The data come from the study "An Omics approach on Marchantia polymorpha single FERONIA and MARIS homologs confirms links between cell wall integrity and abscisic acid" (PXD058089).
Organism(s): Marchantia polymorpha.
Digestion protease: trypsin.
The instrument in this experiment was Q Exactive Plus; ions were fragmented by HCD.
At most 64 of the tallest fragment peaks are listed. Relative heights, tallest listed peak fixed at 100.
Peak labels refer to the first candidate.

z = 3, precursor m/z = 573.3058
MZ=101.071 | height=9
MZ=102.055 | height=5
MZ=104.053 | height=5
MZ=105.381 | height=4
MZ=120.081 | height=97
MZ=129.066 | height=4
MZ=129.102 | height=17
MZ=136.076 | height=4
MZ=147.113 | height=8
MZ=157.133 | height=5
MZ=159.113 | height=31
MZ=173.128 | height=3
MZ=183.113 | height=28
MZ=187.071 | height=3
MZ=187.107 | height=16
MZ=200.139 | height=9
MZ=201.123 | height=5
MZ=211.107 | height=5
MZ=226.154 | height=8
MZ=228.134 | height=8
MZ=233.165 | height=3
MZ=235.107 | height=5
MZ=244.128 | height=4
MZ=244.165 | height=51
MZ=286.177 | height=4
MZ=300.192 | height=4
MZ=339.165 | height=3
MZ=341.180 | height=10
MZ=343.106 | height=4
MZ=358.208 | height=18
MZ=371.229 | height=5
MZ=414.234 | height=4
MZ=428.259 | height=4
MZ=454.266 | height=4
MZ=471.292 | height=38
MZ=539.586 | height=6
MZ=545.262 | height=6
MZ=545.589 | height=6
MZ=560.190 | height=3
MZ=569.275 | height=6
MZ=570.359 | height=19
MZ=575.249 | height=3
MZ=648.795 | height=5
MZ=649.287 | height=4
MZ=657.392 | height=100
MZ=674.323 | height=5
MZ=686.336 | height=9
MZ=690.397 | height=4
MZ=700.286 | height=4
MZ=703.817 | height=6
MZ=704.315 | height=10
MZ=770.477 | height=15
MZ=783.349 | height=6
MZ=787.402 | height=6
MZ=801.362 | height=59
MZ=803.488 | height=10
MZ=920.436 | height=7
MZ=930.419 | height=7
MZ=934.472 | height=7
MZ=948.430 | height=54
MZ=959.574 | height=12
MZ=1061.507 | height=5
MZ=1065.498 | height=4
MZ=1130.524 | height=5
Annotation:
y1	147.113
y2	244.165
y3	358.208
y4	471.292
y5	570.359
y6	657.392
y7	770.477
b3	371.229
b6	686.336
b7	801.362
b8	948.430
b9	1061.507
y1-H2O	129.102
y2-H2O	226.154
y3-NH3	341.180
y4-NH3	454.266
b7-H2O	783.349
b8-H2O	930.419
a8	920.436
SV-CO internal	159.113
LS-CO internal	173.128
LS-H2O internal	183.113
EG internal	187.071
SV internal	187.107
LN-CO internal	200.139
LS internal	201.123
LN internal	228.134
LSV internal	300.192
SVLN internal	414.234
E immonium	102.055
F immonium	120.081
Likeliest peptide: KLEEGEDFLSVLNPK [99%]
Modified residues: none
Calculated monoisotopic mass: 1716.8934 Da
Mass error: +1.3 ppm
Taxon: Marchantia polymorpha
Residues the ladder does not order: K1-E3, E4-E6